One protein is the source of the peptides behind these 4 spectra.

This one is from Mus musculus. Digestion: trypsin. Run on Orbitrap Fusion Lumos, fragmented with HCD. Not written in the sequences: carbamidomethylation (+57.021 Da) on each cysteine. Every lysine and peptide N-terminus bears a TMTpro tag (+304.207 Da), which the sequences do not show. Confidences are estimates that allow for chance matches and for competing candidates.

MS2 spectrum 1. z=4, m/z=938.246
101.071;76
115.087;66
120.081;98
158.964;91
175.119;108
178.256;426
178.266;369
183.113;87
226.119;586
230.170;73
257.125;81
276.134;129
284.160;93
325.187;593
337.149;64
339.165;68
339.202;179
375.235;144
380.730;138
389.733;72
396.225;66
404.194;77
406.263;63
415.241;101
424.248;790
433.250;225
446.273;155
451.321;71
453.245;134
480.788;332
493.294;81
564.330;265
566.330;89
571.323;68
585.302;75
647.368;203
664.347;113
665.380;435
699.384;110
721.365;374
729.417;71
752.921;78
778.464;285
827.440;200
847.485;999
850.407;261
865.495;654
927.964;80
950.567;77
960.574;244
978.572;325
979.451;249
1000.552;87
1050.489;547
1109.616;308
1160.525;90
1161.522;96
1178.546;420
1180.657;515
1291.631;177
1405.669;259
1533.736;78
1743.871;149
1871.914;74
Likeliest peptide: TSATLSIMAPQVVFQQPLQNLQAEEGSMASLR
How sure: 99%
Other candidates: n/a
Annotation: immonium Q (101.07), immonium F (120.08), y1 (175.12), int(PQ) (226.12), int(QQ) (257.13), int(FQ) (276.13), int(PQV) (325.19), int(QPL) (339.20), y3 (375.24), int(APQV) (396.23), int(FQQ) (404.19), b1 (406.26), y4 (446.27), int(PLQN) (453.25), b2 (493.29), b3 (564.33), int(PLQNL) (566.33), int(PQVVF) (571.32), b4-H2O (647.37), y6 (664.35), b4 (665.38), int(PQVVFQ) (699.38), y7 (721.37), b5 (778.46), b6-H2O (847.49), y8 (850.41), b6 (865.50), b7-H2O (960.57), b7 (978.57), y9 (979.45), y10 (1050.49), b8 (1109.62), y11-NH3 (1161.52), y11 (1178.55), b9 (1180.66), y12 (1291.63), y13 (1405.67), y14 (1533.74), y16 (1743.87), y17 (1871.91)

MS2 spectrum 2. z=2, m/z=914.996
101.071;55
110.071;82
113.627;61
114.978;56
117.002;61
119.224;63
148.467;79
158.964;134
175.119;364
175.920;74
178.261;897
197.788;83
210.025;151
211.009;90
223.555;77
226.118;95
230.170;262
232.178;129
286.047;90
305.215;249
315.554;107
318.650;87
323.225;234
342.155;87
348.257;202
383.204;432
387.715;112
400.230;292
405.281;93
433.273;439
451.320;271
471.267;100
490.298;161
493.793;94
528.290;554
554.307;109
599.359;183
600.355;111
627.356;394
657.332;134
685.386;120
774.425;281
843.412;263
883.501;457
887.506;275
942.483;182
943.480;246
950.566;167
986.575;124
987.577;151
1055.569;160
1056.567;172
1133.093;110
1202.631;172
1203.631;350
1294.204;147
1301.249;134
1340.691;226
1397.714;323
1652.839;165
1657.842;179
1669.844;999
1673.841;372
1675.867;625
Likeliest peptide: QGHFIVWEGAPGAR
How sure: 99%
Other candidates: n/a
Annotation: immonium Q (101.07), immonium H (110.07), y1 (175.12), int(GAP) (226.12), tag ion (305.22), int(GHF) (342.16), y4-NH3 (383.20), y4 (400.23), a1 (405.28), b1 (433.27), y5 (471.27), b2 (490.30), y6 (528.29), a3 (599.36), b3 (627.36), y7 (657.33), b4 (774.43), y8 (843.41), b5 (887.51), y9 (942.48), b6 (986.58), b6 M+1 (987.58), y10 (1055.57), y10 M+1 (1056.57), y11 (1202.63)

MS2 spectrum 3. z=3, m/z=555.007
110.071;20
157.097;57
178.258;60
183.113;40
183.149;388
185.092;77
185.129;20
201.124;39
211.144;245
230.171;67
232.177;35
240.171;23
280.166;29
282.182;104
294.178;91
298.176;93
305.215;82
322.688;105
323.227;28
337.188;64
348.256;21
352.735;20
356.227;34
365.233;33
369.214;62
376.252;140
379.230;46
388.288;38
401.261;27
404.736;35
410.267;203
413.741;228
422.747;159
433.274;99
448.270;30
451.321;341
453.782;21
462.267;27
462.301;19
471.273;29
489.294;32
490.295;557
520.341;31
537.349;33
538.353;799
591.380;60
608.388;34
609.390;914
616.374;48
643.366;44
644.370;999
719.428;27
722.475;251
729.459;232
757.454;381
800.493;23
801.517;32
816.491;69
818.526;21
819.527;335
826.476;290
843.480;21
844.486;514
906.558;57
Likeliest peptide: AGGPGISPLASK
How sure: 99%
Other candidates: n/a
Annotation: int(SP-CO) (157.10), int(IS-H2O) (183.11), int(PL-CO) (183.15), int(SP) (185.09), int(LA) (185.13), int(IS) (201.12), int(PL) (211.14), int(ISP-H2O) (280.17), int(PLA) (282.18), int(ISP) (298.18), tag ion (305.22), a1 (348.26), y4-H2O++ (352.74), int(SPLA) (369.21), b1 (376.25), y5-H2O++ (401.26), y5++ (410.27), b2 (433.27), y1 (451.32), y6++ (453.78), a3 (462.30), b3 (490.30), y2-H2O (520.34), y2 (538.35), y3-H2O (591.38), y3 (609.39), a5 (616.37), b5 (644.37), y4 (722.48), a6 (729.46), b6 (757.45), y5-H2O (801.52), a7 (816.49), y5 (819.53), b7-H2O (826.48), b7 (844.49), y6 (906.56)

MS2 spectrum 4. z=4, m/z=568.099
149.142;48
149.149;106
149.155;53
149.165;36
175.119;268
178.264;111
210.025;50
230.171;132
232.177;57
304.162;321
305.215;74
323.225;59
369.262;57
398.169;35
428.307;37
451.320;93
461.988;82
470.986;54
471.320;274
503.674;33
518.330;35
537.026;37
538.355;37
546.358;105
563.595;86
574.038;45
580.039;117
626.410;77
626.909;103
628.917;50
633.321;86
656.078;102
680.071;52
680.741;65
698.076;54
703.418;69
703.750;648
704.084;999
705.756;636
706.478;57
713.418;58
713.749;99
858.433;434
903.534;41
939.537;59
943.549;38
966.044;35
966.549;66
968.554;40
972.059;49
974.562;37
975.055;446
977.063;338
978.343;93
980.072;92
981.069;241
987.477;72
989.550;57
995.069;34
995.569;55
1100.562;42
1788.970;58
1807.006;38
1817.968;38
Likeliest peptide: KKLEPQTVEER
How sure: 99%
Other candidates: n/a
Annotation: y1 (175.12), y2 (304.16), tag ion (305.22), b1++ (369.26), b3+++ (428.31), b4+++ (471.32), b5+++ (503.67), b6+++ (546.36), precursor-H2O++++ (563.60), b7+++ (580.04), y5 (633.32), b9+++ (656.08), b4++ (706.48), y7 (858.43), y8 (987.48), y9 (1100.56)

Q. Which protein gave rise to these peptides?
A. Obscurin (Obscn, A2AAJ9).